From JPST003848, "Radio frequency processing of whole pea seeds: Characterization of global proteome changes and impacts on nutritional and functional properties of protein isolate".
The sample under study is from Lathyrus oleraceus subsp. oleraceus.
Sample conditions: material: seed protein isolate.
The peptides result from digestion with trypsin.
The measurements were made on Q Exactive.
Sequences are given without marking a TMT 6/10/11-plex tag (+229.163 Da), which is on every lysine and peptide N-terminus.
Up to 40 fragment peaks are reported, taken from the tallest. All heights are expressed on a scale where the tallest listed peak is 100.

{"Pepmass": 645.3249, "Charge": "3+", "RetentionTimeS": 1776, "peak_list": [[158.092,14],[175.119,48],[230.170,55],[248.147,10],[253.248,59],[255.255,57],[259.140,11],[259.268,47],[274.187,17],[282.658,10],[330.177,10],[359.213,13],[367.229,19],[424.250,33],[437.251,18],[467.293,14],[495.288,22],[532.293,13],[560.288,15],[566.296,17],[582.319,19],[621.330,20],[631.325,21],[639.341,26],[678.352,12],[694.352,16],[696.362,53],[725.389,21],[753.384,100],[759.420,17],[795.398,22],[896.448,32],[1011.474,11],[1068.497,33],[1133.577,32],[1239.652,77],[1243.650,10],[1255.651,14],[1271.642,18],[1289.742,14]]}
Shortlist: {"HGASGGGIGN[Deamidated]TTQEYVR": "firm, 99%"}
Precursor error: +1.9 ppm | Protein: Dehydrin (KIW84_011009, A0A9D4YMF5) | Location: 266-282 | Measured neutral mass: 1932.953 Da
Peaks accounted for: [(175.119, "y1"), (274.187, "y2"), (437.251, "y3"), (566.296, "y4"), (694.352, "y5"), (795.398, "y6"), (896.448, "y7"), (1011.474, "y8"), (1068.497, "y9"), (367.229, "b1"), (424.250, "b2"), (495.288, "b3"), (248.147, "b3++"), (582.319, "b4"), (639.341, "b5"), (696.362, "b6"), (753.384, "b7"), (158.092, "y1-NH3"), (282.658, "b4-H2O++"), (621.330, "b5-H2O"), (678.352, "b6-H2O"), (467.293, "a3"), (725.389, "a7"), (230.170, "tag ion")]